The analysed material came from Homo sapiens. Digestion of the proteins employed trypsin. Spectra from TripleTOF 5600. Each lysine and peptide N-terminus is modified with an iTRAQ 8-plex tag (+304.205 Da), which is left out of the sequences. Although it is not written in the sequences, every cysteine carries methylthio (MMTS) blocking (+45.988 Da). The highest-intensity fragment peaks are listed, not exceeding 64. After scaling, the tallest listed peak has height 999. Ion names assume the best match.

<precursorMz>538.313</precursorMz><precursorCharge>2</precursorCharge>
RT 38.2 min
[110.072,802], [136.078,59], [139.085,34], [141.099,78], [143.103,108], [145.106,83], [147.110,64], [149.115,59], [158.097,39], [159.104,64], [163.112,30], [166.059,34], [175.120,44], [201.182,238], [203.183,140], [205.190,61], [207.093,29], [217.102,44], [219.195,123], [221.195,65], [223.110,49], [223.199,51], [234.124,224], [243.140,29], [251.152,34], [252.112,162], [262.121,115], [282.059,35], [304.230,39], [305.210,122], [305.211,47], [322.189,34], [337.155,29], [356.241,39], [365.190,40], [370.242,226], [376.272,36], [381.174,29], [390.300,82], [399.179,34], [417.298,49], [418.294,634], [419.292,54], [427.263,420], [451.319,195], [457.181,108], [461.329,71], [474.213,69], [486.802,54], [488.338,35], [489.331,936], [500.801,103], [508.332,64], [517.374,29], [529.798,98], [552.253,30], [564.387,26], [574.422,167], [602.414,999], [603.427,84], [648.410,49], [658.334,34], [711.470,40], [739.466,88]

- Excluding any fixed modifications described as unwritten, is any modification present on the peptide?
  No, there is none to report.

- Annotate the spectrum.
  y2 = 223.110; y3 = 337.155; y4 = 474.213; y6 = 658.334; b1 = 418.294; b2 = 489.331; b3 = 602.414; b4 = 739.466; b4++ = 370.242; b5++ = 427.263; b6++ = 500.801; y4-NH3 = 457.181; a1 = 390.300; a3 = 574.422; precursor-NH3++ = 529.798; int. NF-CO = 234.124; int. LH = 251.152; int. NF = 262.121; int. ALH = 322.189; int. HNF = 399.179; Imm-H = 110.072; tag ion = 305.211

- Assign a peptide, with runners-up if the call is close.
  1) LALHNFG (strong, 95%)